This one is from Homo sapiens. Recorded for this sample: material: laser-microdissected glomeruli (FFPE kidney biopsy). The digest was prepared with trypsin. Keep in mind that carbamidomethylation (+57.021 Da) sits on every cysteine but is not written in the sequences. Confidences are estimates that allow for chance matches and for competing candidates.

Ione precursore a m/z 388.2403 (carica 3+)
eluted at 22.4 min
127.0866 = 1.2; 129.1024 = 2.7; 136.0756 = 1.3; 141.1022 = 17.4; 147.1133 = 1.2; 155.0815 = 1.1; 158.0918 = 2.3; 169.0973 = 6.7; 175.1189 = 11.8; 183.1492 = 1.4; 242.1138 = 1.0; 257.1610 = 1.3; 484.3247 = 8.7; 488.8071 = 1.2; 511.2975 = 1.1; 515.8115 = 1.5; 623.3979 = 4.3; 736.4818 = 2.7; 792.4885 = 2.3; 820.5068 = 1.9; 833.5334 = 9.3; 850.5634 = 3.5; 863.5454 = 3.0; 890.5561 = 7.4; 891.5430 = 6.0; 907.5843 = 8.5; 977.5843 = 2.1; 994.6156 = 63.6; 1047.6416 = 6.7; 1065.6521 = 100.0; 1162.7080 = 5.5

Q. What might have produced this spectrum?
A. PASGPIRPIVR (99%)

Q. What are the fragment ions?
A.
  1065.6521 y10
  994.6156 y9
  141.1022 a2
  175.1189 y1
  833.5334 y7-NH3
  484.3247 y4
  907.5843 y8
  890.5561 y8-NH3
  1047.6416 y10-H2O
  169.0973 b2
  1162.7080 precursor
  623.3979 y5-NH3
  850.5634 y7
  736.4818 y6-NH3
  158.0918 y1-NH3
  977.5843 y9-NH3
  257.1610 y2-NH3
  127.0866 internal GP-CO
  488.8071 y9-H2O²⁺
  155.0815 internal GP
  242.1138 internal SGP

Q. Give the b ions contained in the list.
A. b2.

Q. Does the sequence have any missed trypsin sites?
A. Missed cleavages: none.

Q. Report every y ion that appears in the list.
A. y1, y4, y7, y8, y9 and y10.

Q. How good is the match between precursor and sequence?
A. Theoretical m/z 388.2400; mass error +0.7 ppm.